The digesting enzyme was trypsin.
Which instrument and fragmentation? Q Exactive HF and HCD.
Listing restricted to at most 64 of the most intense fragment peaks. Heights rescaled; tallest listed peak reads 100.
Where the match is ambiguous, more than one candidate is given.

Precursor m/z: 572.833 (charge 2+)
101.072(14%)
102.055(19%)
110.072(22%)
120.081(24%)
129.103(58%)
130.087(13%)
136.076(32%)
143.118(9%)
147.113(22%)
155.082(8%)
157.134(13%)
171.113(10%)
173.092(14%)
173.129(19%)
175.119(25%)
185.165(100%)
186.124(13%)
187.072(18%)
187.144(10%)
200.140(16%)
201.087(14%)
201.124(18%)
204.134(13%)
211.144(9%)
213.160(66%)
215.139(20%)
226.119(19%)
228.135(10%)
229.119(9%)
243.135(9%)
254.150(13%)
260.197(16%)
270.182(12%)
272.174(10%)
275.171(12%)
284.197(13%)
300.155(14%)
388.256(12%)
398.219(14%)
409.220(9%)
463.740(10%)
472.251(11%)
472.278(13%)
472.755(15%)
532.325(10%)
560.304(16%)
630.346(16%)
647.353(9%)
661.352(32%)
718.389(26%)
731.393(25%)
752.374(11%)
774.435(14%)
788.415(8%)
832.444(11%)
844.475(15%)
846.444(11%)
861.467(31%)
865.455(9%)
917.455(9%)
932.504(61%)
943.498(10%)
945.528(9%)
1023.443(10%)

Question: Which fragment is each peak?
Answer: 147.113 [y1+]; 204.134 [y2+]; 275.171 [y3+]; 388.256 [y4+]; 560.304 [y6+]; 661.352 [y7+]; 774.435 [y8+]; 861.467 [y9+]; 932.504 [y10+]; 213.160 [b2+]; 284.197 [b3+]; 129.103 [y1-H2O+]; 130.087 [y1-NH3+]; 186.124 [y2-H2O+]; 185.165 [a2+]; 300.155 [int DLA]

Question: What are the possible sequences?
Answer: VLASLTGDLAGK (99%)

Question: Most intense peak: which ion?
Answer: For m/z 185.165, the assignment is a2+: the first 2 residues (VL), charge 1+, minus CO.

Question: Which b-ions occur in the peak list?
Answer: b2 and b3.

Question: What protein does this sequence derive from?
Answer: Arginine kinase-like (LOC116293837, A0A6P8HWY1, Actinia tenebrosa), residues 737 to 748.

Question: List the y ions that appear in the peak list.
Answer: y1, y2, y3, y4, y6, y7, y8, y9 and y10.